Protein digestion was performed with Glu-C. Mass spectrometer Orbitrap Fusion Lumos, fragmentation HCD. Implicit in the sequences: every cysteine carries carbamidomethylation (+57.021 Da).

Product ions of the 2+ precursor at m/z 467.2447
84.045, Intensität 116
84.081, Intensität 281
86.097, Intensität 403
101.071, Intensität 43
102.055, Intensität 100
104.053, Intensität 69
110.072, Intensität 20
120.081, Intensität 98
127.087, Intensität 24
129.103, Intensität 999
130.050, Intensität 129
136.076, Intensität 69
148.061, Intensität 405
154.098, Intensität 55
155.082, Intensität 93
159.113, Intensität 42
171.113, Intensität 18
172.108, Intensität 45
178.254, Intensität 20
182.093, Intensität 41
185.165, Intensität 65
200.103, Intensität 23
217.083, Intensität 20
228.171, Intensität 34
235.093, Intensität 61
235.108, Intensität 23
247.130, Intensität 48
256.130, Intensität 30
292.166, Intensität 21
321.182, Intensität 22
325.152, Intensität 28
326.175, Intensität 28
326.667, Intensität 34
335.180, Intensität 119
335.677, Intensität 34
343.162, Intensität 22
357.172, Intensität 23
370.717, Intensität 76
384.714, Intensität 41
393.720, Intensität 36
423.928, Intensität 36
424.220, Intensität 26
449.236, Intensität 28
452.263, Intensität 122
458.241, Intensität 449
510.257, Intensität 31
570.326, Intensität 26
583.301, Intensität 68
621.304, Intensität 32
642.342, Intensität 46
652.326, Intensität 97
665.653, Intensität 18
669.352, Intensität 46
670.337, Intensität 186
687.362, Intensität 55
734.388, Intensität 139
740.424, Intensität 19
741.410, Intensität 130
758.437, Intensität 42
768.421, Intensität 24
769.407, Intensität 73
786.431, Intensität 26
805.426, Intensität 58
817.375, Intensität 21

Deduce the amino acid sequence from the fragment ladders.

The precursor ion (m/z 467.2447, charge 2+) has a neutral mass of 932.475 Da.

y series from the C-terminal end, starting value H2O + H+ (19.018):
y1 148.061: +129.043 = E
y2 247.130: +99.069 = V
y? 621.304: +374.174 = a stretch of undetermined residues
y? 734.388: +113.084 = L/I
y? 805.426: +71.038 = A
Taking the last y ion from MH+ leaves 128.06 = Q

b ions in order from the N-terminus, measured from a proton (1.007):
b2 200.103: +199.096 = a gap consistent with A + Q
b? 687.362: +487.259 = a stretch of undetermined residues
b? 786.431: +99.069 = V
Step from the last b ion to MH+ less water: 129.04 = E

Reading, N- to C-terminus: QAL(374.174 Da)VE (unresolved stretches are given as masses). Leu and Ile weigh the same, so both are written L.

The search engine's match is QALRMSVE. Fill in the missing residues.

- RMS: calculated 374.174, observed 374.174
Peptide mass: 932.475 Da (calculated).

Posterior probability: 0.99
Peak labels: 84.045 -> Imm-E-H2O | 86.097 -> Imm-L/I | 101.071 -> a1 | 102.055 -> Imm-E | 104.053 -> Imm-M | 130.050 -> y1-H2O | 148.061 -> y1 | 172.108 -> a2 | 182.093 -> b2-H2O | 200.103 -> b2 | 247.130 -> y2 | 335.180 -> b6-H2O++ | 384.714 -> b7-H2O++ | 393.720 -> b7++ | 452.263 -> b4-NH3 | 458.241 -> precursor-H2O++ | 583.301 -> b5-NH3 | 621.304 -> y5 | 669.352 -> b6-H2O | 670.337 -> b6-NH3 | 687.362 -> b6 | 734.388 -> y6 | 758.437 -> a7 | 768.421 -> b7-H2O | 769.407 -> b7-NH3 | 786.431 -> b7 | 805.426 -> y7